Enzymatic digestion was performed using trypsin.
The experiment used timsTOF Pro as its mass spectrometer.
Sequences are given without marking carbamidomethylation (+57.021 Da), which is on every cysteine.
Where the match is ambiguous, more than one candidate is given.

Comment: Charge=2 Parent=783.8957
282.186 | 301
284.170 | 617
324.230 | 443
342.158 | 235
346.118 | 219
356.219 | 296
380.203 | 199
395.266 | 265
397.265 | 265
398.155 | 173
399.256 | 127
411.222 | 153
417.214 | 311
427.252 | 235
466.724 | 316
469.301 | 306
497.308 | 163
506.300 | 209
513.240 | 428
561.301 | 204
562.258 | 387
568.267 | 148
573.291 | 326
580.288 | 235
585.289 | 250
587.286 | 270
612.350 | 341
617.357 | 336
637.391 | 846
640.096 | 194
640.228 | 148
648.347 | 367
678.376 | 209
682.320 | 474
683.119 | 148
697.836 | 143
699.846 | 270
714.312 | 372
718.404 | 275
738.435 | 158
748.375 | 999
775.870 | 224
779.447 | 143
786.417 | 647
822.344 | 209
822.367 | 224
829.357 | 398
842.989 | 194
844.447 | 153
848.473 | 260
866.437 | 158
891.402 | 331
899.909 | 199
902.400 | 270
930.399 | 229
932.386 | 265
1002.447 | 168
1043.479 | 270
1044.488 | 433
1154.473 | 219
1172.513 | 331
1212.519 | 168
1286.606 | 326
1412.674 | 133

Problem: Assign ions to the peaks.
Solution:
b3: 282.19
y2: 284.17
internal-PIL: 324.23
internal-ILE: 356.22
b4: 395.27
internal-ILEI: 469.30
b5-H2O: 506.30
y8-H2O 2+: 513.24
y4: 585.29
b6: 637.39
y11 2+: 699.85
y5: 714.31
b7: 738.44
y12 2+: 748.38
y6: 829.36
y7: 930.40
y8: 1043.48
y9: 1172.51

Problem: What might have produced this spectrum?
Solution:
  APILEITDEDWHK [0.99]

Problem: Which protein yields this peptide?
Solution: Oxidoreductase, short-chain dehydrogenase/reductase family (BruAb1_0734, Q57E26), residues 89 to 101.

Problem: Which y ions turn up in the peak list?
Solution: y2, y4, y5, y6, y7, y8, y9, y11 and y12.

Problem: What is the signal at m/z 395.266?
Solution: m/z 395.266: b4, the first 4 residues (APIL), charge 1+.

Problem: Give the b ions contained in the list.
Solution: b3, b4, b6 and b7.